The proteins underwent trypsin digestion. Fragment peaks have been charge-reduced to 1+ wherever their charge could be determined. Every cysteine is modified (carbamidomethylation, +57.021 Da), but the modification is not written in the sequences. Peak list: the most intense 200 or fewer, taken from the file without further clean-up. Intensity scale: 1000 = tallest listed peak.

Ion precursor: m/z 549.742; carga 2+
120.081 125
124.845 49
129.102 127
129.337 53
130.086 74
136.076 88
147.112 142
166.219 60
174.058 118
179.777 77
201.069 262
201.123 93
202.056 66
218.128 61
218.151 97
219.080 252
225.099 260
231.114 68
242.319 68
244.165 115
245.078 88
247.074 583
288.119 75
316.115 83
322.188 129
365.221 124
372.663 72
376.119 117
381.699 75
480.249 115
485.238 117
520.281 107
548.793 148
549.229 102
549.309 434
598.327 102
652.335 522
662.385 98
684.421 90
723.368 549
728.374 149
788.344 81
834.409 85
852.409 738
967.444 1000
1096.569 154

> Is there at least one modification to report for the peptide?
No modification to report.

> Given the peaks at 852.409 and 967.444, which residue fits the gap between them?
The gap equals 115.035 and corresponds to aspartate (D), which has a residue mass of 115.027.

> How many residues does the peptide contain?
10 residues.

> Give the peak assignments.
120.081 [immonium F]; 129.102 [y1-H2O]; 130.086 [y1-NH3]; 147.112 [y1]; 201.123 [y2-NH3]; 218.151 [y2]; 219.080 [a2]; 245.078 [internal DE]; 247.074 [b2]; 288.119 [internal TAD]; 316.115 [internal DEA]; 365.221 [y3]; 376.119 [b3]; 480.249 [y4]; 652.335 [y6]; 723.368 [y7]; 834.409 [y8-H2O]; 852.409 [y8]; 967.444 [y9]

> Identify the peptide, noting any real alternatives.
MDEATADFAK, 0.99

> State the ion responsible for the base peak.
m/z 967.444 = y9; the last 9 residues (DEATADFAK), charge 1+.

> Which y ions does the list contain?
y1, y2, y3, y4, y6, y7, y8 and y9.